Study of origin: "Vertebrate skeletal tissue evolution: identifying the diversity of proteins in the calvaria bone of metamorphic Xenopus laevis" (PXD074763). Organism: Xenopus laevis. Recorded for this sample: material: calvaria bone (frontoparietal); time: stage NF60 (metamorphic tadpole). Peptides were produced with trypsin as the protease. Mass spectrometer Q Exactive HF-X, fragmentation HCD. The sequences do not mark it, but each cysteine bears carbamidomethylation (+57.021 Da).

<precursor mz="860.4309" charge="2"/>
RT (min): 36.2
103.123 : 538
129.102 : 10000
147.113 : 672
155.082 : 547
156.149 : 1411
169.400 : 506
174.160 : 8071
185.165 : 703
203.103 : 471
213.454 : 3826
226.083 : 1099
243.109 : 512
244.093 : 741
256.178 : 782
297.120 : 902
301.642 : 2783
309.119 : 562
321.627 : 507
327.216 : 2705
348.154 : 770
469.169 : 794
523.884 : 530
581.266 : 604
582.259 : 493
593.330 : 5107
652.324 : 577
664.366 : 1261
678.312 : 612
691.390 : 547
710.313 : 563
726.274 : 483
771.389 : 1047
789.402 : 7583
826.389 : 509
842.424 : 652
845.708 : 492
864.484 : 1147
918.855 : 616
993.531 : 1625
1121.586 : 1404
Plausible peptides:
1) ENAGNLQESLAPYSVK: 0.90
Molecular formula: C74H118N20O27 | Error: -0.2 ppm | Matched intensity: 42% | Neutral mass: 1718.847 Da
Interpreted peaks: 129.102 y1-H2O | 147.113 y1 | 226.083 b2-H2O | 243.109 int(NAG) | 244.093 b2 | 297.120 b3-H2O | 348.154 int(PYS) | 469.169 b5-NH3 | 581.266 b6-H2O | 593.330 y5 | 664.366 y6 | 710.313 b7-NH3 | 864.484 y8 | 993.531 y9 | 1121.586 y10